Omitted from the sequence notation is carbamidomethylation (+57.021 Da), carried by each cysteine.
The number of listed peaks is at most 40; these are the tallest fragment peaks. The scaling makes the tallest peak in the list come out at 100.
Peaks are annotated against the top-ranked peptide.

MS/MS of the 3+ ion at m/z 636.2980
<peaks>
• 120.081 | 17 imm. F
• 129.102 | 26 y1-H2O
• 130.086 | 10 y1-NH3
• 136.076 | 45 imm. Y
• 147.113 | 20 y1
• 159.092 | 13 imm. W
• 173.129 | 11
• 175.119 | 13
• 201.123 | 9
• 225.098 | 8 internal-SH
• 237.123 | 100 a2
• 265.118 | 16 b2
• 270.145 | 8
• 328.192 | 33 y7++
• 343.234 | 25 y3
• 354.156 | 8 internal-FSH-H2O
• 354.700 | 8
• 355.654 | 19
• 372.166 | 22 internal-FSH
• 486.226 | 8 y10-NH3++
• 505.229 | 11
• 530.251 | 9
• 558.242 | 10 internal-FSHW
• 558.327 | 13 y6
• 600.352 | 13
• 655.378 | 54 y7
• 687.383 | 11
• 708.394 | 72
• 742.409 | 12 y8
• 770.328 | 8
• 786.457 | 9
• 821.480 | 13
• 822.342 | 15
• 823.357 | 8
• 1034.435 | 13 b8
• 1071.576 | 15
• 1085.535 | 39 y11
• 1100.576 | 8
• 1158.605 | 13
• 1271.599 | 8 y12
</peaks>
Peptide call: TYFSHWPDMSPGSAPVK, probability 99%
Mods: none | Elemental formula: C88H123N21O25S | Monoisotopic mass: 1905.8720 Da | Bonds covered: 9 of 16 | Residues the ladder does not order: T1-Y2, F3-H5, P7-D8, G12-A14, P15-V16

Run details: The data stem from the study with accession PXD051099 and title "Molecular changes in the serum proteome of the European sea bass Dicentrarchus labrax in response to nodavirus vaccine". Sampled organism(s): Dicentrarchus labrax. Cleavage enzyme: trypsin. The instrument was Orbitrap Exploris 480.